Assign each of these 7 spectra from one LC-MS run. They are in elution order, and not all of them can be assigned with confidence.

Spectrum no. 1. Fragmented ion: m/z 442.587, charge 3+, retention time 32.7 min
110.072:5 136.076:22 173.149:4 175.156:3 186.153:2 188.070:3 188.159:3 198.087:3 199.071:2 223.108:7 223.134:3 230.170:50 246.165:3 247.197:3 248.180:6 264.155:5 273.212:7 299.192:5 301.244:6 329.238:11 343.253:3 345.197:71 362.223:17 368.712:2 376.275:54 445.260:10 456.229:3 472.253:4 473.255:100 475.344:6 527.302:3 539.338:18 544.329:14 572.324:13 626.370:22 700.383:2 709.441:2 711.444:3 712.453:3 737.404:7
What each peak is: y(1) +K(tmt) (376.275); y(2) +Y (539.338); y(3) +S (626.370); b(1) +(tmt)-N(deam) (345.197); b(2) +Q (473.255); b(3) +V (572.324); b(4) +Q (700.383); y(4)-NH3 (737.404); y(4)-H2O^2 (368.712); b(2)-NH3 (456.229); a(2) (445.260); a(3) (544.329); Imm-Y (136.076); cleaved tag (230.170)
Possible identities:
  (tmt)-N(deam)QVQSYK(tmt) - high
Calculated mass: 1324.7393 Da

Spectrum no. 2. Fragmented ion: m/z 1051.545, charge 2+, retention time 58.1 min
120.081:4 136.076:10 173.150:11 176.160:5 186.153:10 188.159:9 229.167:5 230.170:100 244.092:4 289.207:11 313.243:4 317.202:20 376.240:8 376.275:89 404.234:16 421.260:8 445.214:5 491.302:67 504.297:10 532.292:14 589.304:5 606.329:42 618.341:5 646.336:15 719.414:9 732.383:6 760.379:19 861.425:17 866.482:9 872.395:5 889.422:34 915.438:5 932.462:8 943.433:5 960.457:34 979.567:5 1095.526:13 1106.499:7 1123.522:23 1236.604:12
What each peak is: y(1) +K(tmt) (376.275); y(2) +D (491.302); y(3) +N(deam) (606.329); y(4) +I (719.414); y(5) +F (866.482); y(6) +L (979.567); b(1) +(tmt)-S (317.202); b(2) +S (404.234); b(3) +Q (532.292); b(4) +N (646.336); b(5) +N (760.379); b(6) +E (889.422); b(7) +A (960.457); b(8) +Y (1123.522); b(9) +L (1236.604); y(3)-NH3 (589.304); b(6)-NH3 (872.395); b(7)-NH3 (943.433); b(8)-NH3 (1106.499); a(1) (289.207); a(2) (376.240); a(3) (504.297); a(4) (618.341); a(5) (732.383); a(6) (861.425); a(7) (932.462); a(8) (1095.526); int(NE) (244.092); Imm-F (120.081); Imm-Y (136.076); cleaved tag (230.170)
Possible identities:
  (tmt)-SSQNNEAYLFIN(deam)DK(tmt) - high
Calculated mass: 2101.0733 Da
Protein: Albumin-2 (P08688)
Position in protein: 13-26

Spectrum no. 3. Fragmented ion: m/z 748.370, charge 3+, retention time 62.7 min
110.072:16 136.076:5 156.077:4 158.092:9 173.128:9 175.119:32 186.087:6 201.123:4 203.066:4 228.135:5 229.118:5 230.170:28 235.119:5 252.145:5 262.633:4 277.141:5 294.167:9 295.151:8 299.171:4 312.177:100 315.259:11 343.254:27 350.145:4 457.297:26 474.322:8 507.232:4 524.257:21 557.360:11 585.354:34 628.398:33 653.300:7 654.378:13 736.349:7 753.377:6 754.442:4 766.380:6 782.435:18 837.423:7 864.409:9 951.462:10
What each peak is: y(1) +R (175.119); y(2) +H (312.177); y(4) +PD (524.257); y(4)^2 (262.633); y(5) +E (653.300); y(6) +L (766.380); y(7) +A (837.423); y(8) +N (951.462); b(1) +(tmt)-L (343.254); b(2) +N (457.297); b(3) +Q (585.354); b(4) +C(triox) (736.349); b(5) +Q (864.409); y(1)-NH3 (158.092); y(2)-H2O (294.167); y(2)-NH3 (295.151); y(4)-NH3 (507.232); a(1) (315.259); a(3) (557.360); int(SI-CO) (173.128); int(NA) (186.087); int(SI) (201.123); int(DS) (203.066); int(IN) (228.135); int(LD) (229.118); int(INA) (299.171); int(PDH) (350.145); Imm-H (110.072); cleaved tag (230.170)
Possible identities:
  (tmt)-LNQC(triox)QLDSINALEPDHR - fairly high
Calculated mass: 2242.0851 Da

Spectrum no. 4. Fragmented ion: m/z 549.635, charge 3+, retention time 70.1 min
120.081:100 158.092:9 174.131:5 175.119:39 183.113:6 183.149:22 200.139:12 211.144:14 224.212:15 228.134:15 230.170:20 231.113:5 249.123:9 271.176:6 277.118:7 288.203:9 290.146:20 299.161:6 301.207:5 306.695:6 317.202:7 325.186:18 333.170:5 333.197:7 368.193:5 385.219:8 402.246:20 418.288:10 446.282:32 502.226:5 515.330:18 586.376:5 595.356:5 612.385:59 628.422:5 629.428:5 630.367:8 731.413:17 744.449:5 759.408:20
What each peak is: y(1) +R (175.119); y(2) +L (288.203); y(3) +N (402.246); y(4) +I (515.330); y(5) +P (612.385); y(5)^2 (306.695); b(1) +(tmt)-S (317.202); b(4) +LP(ox)S (630.367); b(5) +E (759.408); y(1)-NH3 (158.092); y(2)-NH3 (271.176); y(3)-NH3 (385.219); y(5)-NH3 (595.356); a(5) (731.413); int(PI-CO) (183.149); int(IN-CO) (200.139); int(PI) (211.144); int(IN) (228.134); int(EF-CO) (249.123); int(EF) (277.118); int(PIN) (325.186); Imm-F (120.081); cleaved tag (230.170)
Possible identities:
  (tmt)-SLP(ox)SEFEPINLR - very low

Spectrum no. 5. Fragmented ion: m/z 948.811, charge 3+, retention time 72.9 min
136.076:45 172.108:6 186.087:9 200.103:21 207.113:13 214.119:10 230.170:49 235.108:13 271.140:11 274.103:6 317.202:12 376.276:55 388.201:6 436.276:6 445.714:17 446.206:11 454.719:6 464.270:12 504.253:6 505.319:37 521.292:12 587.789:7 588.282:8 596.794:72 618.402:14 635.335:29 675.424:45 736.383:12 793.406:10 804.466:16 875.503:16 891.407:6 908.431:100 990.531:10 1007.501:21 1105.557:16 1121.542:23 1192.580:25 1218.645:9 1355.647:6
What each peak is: y(1) +K(tmt) (376.276); y(2) +E (505.319); y(3) +L (618.402); y(4) +G (675.424); y(5) +E (804.466); y(6) +A (875.503); y(7) +D (990.531); y(8) +D (1105.557); y(9) +I (1218.645); b(1) +(tmt)-S (317.202); b(2) +F (464.270); b(3) +G (521.292); b(4) +N (635.335); b(5) +T (736.383); b(6) +G (793.406); b(7) +D (908.431); b(8) +V (1007.501); b(9) +N (1121.542); b(10) +A (1192.580); b(11) +Y (1355.647); b(7)-NH3 (891.407); a(2) (436.276); int(AQ-CO) (172.108); int(NA) (186.087); int(AQ) (200.103); int(AY-CO) (207.113); int(VN) (214.119); int(AY) (235.108); int(AQA) (271.140); int(TGD) (274.103); Imm-Y (136.076); cleaved tag (230.170)
Possible identities:
  (tmt)-SFGNTGDVNAYAQAIDDAEGLEK(tmt) via the M+1 peak - high
Calculated mass: 2842.4027 Da
Protein: Importin subunit alpha (KIW84_014366, A0A9D5BN01)
Position in protein: 448-470

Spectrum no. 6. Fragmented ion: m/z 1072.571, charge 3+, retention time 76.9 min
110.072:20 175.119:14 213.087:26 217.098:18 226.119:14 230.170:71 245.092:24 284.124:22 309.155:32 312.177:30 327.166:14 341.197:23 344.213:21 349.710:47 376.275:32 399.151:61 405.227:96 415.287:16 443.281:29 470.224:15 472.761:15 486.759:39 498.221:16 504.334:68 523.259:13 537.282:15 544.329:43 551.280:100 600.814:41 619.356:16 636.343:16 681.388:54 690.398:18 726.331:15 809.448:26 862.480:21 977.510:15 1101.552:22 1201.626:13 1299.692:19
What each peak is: y(1) +K(tmt) (376.275); y(2) +Q (504.334); y(3) +D (619.356); y(4) +A (690.398); y(6) +TA (862.480); y(7) +D (977.510); b(1) +(tmt)-N (344.213); b(2) +V (443.281); b(3) +T (544.329); b(4) +H (681.388); b(4)^2 (341.197); b(5) +Q (809.448); b(5)^2 (405.227); b(6)^2 +Y (486.759); b(7) +E (1101.552); b(7)^2 (551.280); b(8)^2 +V (600.814); b(9) +V (1299.692); y(8)-NH3^2 (537.282); a(2) (415.287); int(PD) (213.087); int(PDA) (284.124); int(PDAD) (399.151); int(PDADV) (498.221); Imm-H (110.072); cleaved tag (230.170)
Possible identities:
  (tmt)-NVTHQYEVVPDADVLDVLDTAADQK(tmt) via the M+2 peak - fairly high
Calculated mass: 3212.6607 Da
Protein: UspA domain-containing protein (KIW84_075698, A0A9D4VW12)
Position in protein: 70-94

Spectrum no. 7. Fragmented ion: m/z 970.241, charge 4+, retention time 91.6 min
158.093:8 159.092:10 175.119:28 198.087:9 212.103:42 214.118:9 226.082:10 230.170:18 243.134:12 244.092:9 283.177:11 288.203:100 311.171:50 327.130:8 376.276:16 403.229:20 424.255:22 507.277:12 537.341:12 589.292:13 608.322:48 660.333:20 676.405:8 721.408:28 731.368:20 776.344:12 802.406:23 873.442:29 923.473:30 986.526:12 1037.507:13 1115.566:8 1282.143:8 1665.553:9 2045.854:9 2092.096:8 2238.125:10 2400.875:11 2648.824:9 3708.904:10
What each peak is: y(1) +R (175.119); y(2) +L (288.203); y(3) +D (403.229); y(5) +AD (589.292); y(6) +A (660.333); y(7) +A (731.368); y(8) +A (802.406); y(9) +A (873.442); y(10) +I (986.526); y(11) +E (1115.566); b(3) +(tmt)-GGY (507.277); b(4) +T (608.322); b(5) +I (721.408); b(7) +SD (923.473); b(8) +N (1037.507); y(1)-NH3 (158.093); int(PN) (212.103); int(NV) (214.118); int(NE-H2O) (226.082); int(EL) (243.134); int(NE) (244.092); int(PNV) (311.171); int(PNVI) (424.255); int(PNVIL) (537.341); cleaved tag (230.170)
Possible identities:
  (tmt)-GGYTISDNSSNNEPNVILIGTGSELEIAAAAADDLR via the M+1 peak - fairly high
Calculated mass: 3875.9228 Da
Protein: transketolase (KIW84_066448, A0A9D4WI64)
Position in protein: 610-645

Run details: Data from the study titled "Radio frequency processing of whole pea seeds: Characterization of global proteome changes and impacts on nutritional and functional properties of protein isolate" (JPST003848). The sample is from Lathyrus oleraceus subsp. oleraceus. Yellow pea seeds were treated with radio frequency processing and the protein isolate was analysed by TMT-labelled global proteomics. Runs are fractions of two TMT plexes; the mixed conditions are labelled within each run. Experimental condition: material: seed protein isolate. Peptides were generated by digestion with trypsin. The spectra come from Q Exactive, and fragmentation was by HCD.